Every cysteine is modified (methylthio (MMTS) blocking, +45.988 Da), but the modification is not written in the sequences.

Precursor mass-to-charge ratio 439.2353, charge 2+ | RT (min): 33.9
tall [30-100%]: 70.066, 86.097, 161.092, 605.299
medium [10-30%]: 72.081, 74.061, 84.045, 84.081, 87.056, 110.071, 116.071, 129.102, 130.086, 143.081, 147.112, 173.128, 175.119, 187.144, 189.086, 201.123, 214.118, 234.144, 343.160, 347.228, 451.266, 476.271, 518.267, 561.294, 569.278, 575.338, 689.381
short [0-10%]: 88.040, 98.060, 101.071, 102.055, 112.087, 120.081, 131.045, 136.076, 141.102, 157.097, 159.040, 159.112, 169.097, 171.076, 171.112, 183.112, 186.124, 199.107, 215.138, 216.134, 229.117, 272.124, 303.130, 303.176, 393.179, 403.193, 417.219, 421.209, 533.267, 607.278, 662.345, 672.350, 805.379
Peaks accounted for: y1 +K at 147.112, y2 +S at 234.144, y3 +I at 347.228, y4 +E at 476.271, y5 +V at 575.338, y6 +N at 689.381, b2 +ST at 189.086, b3 +N at 303.130, y1-H2O at 129.102, y1-NH3 at 130.086, y2-H2O at 216.134, y6-NH3 at 672.350, b2-H2O at 171.076, a2 at 161.092, internal-NVE at 343.160, imm V at 72.081, imm T at 74.061, imm E-H2O at 84.045, imm K-NH3 at 84.081, imm L/I at 86.097, imm N at 87.056, imm E at 102.055
Putative peptide: STNVEISK [firm]
PTMs: none | Formula: C36H64N10O15 | Calculated monoisotopic mass: 876.4553 Da | Precursor mass error: +0.9 ppm | Source protein: Transcription elongation factor S-II (DST1, P07273) | Taxon: Saccharomyces cerevisiae | Precursor neutral mass: 876.456 Da

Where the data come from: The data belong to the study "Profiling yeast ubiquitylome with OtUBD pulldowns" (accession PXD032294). Sample origin: Saccharomyces cerevisiae. Recorded for this sample: material: whole cell lysate, affinity pulldown eluate; medium: YPD; time: mid-exponential phase. Protease used: trypsin. Note that the instrument was Q Exactive.